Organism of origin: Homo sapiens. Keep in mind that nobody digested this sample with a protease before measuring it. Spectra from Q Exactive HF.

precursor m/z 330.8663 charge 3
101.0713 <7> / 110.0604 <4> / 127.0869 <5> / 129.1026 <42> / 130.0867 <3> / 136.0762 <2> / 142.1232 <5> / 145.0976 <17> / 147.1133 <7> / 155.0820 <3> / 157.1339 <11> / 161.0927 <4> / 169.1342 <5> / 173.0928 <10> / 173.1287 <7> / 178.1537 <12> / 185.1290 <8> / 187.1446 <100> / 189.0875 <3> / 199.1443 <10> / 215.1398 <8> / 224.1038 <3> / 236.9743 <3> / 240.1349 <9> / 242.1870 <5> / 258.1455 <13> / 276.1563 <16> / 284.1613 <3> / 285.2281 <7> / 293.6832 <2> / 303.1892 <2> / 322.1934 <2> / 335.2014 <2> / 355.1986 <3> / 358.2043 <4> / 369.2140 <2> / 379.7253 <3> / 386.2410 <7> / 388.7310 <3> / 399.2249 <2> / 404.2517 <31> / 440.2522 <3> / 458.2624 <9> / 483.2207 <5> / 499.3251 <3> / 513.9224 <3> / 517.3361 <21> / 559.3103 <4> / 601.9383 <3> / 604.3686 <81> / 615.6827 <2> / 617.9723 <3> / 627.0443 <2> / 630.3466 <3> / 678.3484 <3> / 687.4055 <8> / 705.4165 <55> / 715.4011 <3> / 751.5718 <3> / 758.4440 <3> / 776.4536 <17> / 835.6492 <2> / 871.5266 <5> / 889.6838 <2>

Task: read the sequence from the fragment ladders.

The 3+ precursor ion, m/z 330.8663, has neutral mass 989.577 Da.

From the C-terminus, the y series, with water plus one proton (19.018) as its origin:
y1 147.1133: +128.0955 = K
y2 276.1563: +129.0430 = E
y3 404.2517: +128.0954 = K
y4 517.3361: +113.0844 = L/I
y5 604.3686: +87.0325 = S
y6 705.4165: +101.0479 = T
y7 776.4536: +71.0371 = A
MH+ minus the last y ion: 214.13 = possibly L/I + T

Together the steps give [214.13 Da]ATSLKEK, with each open stretch written as its mass. Mass does not tell L from I, so L stands for either.

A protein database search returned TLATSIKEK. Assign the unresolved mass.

214.13 Da is TL, whose residues add up to 214.132.
The peptide's calculated mass is 989.576 Da.

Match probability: 99%
Identified fragments:
mz,ion
147.1133,y1
276.1563,y2
404.2517,y3
517.3361,y4
604.3686,y5
705.4165,y6
776.4536,y7
388.7310,y7 2+
215.1398,b2
129.1026,y1-H2O
130.0867,y1-NH3
258.1455,y2-H2O
386.2410,y3-H2O
499.3251,y4-H2O
293.6832,y5-H2O 2+
687.4055,y6-H2O
758.4440,y7-H2O
379.7253,y7-H2O 2+
871.5266,y8-H2O
369.2140,b4-H2O
187.1446,a2
145.0976,int. AT-CO
155.0820,int. AT-H2O
157.1339,int. LA-CO
161.0927,int. TS-CO
173.0928,int. AT
185.1290,int. LA
189.0875,int. TS
242.1870,int. IK
458.2624,int. SIKE